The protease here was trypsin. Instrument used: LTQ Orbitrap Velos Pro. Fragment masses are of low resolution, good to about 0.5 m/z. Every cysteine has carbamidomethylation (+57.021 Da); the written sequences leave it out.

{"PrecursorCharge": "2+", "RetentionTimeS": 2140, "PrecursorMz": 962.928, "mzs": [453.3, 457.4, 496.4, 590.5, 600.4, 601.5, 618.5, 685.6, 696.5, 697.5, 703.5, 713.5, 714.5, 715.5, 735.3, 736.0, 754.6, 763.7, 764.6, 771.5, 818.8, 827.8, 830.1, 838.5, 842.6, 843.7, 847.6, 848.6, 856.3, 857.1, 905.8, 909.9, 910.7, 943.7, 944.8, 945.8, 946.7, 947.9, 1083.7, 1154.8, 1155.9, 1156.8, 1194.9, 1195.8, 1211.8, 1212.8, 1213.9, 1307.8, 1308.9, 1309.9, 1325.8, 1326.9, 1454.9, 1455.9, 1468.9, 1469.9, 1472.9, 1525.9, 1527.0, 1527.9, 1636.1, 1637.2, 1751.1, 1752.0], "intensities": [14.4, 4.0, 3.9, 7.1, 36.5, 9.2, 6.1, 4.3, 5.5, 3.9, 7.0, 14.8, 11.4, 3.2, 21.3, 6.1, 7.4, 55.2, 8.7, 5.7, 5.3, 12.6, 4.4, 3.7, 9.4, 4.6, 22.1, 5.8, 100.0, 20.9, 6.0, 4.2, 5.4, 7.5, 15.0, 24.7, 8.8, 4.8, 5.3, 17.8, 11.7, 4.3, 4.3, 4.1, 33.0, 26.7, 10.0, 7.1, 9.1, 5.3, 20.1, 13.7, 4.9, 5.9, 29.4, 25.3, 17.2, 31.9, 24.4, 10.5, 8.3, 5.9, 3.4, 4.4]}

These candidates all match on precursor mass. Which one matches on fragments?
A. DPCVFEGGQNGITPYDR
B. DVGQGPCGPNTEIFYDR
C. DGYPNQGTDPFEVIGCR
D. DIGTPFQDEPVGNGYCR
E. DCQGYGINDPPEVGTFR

Answer: B

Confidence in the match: high
Ion assignments: 453.3: y3 +YDR | 600.4: y4 +F | 713.5: y5 +I | 842.6: y6 +E | 943.7: y7 +T | 1154.8: y9 +PN | 1211.8: y10 +G | 1468.9: y12 +PC | 735.3: y12++ | 1525.9: y13 +G | 763.7: y13++ | 827.8: y14++ +Q | 856.3: y15++ +G | 905.8: y16++ +V | 457.4: b5 | 714.5: b7 +PC | 771.5: b8 +G | 1083.7: b11 +PNT | 1325.8: b13 +EI | 1472.9: b14 +F | 1636.1: b15 +Y | 1751.1: b16 +D | 754.6: b8-NH3 | 1307.8: b13-H2O | 1454.9: b14-H2O | 1455.9: b14-NH3 | 601.5: y4 13C | 715.5: b7 13C | 843.7: y6 13C | 1155.9: y9 13C | 1326.9: b13 13C | 1469.9: y12 13C | 1527.0: y13 13C | 1637.2: b15 13C | 1752.0: b16 13C